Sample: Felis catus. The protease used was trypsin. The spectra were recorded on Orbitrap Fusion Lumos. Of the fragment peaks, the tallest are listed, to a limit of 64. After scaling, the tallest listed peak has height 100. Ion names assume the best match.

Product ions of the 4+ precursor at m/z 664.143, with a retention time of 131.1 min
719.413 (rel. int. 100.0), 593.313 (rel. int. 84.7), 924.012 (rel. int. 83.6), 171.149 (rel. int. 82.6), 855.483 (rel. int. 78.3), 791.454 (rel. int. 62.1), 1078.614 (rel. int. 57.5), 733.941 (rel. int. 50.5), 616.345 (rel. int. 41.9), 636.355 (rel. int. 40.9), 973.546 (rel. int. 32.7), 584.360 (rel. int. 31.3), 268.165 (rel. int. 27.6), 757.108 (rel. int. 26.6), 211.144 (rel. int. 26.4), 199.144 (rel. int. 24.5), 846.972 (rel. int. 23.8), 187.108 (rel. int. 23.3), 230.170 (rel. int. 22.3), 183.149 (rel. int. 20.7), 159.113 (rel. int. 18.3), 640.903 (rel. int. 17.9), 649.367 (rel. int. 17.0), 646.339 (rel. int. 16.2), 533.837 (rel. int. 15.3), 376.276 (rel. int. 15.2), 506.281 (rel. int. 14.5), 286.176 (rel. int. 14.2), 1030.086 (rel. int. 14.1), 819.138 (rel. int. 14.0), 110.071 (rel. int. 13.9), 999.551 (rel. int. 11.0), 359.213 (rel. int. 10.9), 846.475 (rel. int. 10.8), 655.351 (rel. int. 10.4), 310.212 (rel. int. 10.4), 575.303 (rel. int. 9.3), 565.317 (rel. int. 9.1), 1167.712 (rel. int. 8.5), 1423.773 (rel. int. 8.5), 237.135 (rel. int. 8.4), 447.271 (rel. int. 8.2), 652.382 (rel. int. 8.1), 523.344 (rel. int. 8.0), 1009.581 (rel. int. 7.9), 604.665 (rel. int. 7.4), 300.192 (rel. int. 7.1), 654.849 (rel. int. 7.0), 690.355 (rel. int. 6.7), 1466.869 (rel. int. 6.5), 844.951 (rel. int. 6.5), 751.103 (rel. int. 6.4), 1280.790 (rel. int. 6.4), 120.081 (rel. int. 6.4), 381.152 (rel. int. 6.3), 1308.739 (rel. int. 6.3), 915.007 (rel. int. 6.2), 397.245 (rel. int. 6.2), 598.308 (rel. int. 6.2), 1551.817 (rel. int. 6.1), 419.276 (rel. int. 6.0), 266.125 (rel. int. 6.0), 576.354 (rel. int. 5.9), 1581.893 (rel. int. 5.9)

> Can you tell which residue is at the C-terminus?
The residue is lysine (K).

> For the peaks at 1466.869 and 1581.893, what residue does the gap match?
The gap comes to 115.024. The residue that fits is aspartate (D), residue mass 115.027.

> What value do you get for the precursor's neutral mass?
First m/z − 1.00728, then × 4: 2652.543 Da.

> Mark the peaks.
  376.276 y1
  523.344 y2
  652.382 y3
  533.837 y5²⁺
  1167.712 y6
  584.360 y6²⁺
  1280.790 y7
  640.903 y7²⁺
  1466.869 y8
  733.941 y8²⁺
  1581.893 y9
  791.454 y9²⁺
  855.483 y10²⁺
  924.012 y11²⁺
  616.345 y11³⁺
  973.546 y12²⁺
  649.367 y12³⁺
  1030.086 y13²⁺
  1078.614 y14²⁺
  719.413 y14³⁺
  757.108 y15³⁺
  819.138 y17³⁺
  199.144 b2
  286.176 b3
  846.475 y10-H2O²⁺
  846.972 y10-NH3²⁺
  915.007 y11-H2O²⁺
  268.165 b3-H2O
  171.149 a2
  159.113 VS-CO internal
  183.149 LP-CO internal
  187.108 VS internal
  211.144 LP internal
  237.135 VH internal
  266.125 HQ internal
  300.192 SVL internal
  310.212 VLP internal
  381.152 HQD internal
  397.245 SVLP internal
  447.271 PIVH internal
  690.355 PIVHQD internal
  110.071 immonium H
  120.081 immonium F
  230.170 intact tag

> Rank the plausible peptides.
VVSVLPIVHQDWLTGK[+229.1629]EFK[+229.1629]
How sure: confident

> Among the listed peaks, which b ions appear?
b2 and b3.

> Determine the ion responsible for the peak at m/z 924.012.
The annotation at m/z 924.012 is y11²⁺, which stands for the last 11 residues (HQDWLTGKEFK), charge 2+.